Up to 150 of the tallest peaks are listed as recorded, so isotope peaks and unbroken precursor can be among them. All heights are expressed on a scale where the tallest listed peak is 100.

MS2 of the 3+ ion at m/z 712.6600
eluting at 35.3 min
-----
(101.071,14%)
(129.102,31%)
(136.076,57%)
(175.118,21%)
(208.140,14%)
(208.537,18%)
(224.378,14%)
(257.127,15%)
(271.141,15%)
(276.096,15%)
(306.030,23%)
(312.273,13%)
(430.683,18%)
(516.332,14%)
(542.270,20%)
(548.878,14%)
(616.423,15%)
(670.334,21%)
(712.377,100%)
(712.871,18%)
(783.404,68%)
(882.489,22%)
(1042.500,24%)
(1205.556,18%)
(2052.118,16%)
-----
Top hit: M[Oxidation]QEQQQAAYC[Carbamidomethyl]VIQTEHR
Match probability: 0.99
Other contenders: n/a
Elemental formula: C87H138N28O31S2; Intensity explained: 45%; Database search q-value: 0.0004; Source protein: Solute carrier family 13 member 2 (SLC13A2, Q13183); Taxon: Homo sapiens; Neutral mass: 2134.958 Da
Labelled peaks: 783.404 y6, 136.076 imm. Y, 1042.500 y8, 882.489 y7, 175.118 y1, 670.334 y5, 542.270 y4, 1205.556 y9, 276.096 b2, 101.071 imm. Q

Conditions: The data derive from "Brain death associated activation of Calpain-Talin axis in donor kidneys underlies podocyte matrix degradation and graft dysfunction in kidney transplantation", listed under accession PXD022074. The sample analysed here came from Homo sapiens. Recorded for this sample: run type: fraction series; material: kidney cortex biopsy, pooled; fraction: gel slice 10. The peptides come from proteins digested with trypsin. Measurements were performed with Q Exactive HF as the instrument.